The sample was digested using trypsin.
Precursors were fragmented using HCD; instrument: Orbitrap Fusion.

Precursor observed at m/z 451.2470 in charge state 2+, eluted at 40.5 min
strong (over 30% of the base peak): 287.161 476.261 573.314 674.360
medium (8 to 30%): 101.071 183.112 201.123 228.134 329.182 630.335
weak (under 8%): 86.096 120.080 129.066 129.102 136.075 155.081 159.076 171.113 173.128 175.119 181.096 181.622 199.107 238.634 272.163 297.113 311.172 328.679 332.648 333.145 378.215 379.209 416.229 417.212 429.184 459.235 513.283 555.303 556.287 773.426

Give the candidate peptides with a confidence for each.
GAVTPPGFR (99%)

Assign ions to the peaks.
{"101.071": "a2", "120.080": "Imm-F", "129.066": "b2", "155.081": "internal PG", "171.113": "internal AV", "173.128": "internal VT-CO", "175.119": "y1", "181.096": "internal TP-H2O", "183.112": "internal VT-H2O", "199.107": "internal TP", "201.123": "internal VT", "228.134": "b3", "238.634": "y4^2", "272.163": "internal AVT", "287.161": "y5^2", "311.172": "b4-H2O", "328.679": "y6-H2O^2", "329.182": "b4", "378.215": "y7-H2O^2", "379.209": "y3", "459.235": "y4-NH3", "476.261": "y4", "556.287": "y5-NH3", "573.314": "y5", "674.360": "y6", "773.426": "y7"}

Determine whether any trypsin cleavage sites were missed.
None.

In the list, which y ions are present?
y1, y3, y4, y5, y6 and y7.

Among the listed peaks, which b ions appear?
b2, b3 and b4.

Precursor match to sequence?
Calc. m/z 451.2482, error -2.6 ppm.